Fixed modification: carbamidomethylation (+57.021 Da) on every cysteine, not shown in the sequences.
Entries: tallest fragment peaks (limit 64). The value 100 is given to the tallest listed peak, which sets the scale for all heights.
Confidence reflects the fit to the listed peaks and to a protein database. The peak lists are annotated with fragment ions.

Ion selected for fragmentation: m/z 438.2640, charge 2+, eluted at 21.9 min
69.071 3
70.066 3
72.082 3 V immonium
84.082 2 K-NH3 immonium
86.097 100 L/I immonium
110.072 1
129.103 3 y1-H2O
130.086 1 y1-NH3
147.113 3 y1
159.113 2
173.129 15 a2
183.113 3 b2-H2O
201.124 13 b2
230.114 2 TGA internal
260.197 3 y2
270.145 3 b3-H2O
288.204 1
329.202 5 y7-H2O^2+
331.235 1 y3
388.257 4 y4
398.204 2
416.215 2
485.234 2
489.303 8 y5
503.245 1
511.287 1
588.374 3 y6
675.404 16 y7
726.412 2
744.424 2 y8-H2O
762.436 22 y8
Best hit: ISSVTGALK
Confidence in the match: very high, 99%
Mods: none; Formula: C38H70N10O13; Calculated mass: 874.5124 Da; Mass error: +1.2 ppm; Species: Photorhabdus laumondii; Observed mass: 874.513 Da; Order not shown by the fragments: none

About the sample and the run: Species sampled: Photorhabdus laumondii. Enzyme: trypsin. Run on Q Exactive.